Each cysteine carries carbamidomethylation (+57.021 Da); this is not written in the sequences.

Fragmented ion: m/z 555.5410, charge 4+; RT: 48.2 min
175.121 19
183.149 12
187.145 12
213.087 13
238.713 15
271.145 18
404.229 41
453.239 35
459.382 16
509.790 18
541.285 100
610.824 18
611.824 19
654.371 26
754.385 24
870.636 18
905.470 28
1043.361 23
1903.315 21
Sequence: KVVLEGDEETTLNHIHATGR [45%]; KVVLEGDEETTINHIHATGR [45%]
I/L variants: identical fragment masses.
Identified fragments, assuming the first:
175.121  y1
404.229  y4
541.285  y5
271.145  y5²⁺
654.371  y6
905.470  y8
453.239  y8²⁺
509.790  y9²⁺
610.824  y11²⁺

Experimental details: Proteins were digested with trypsin.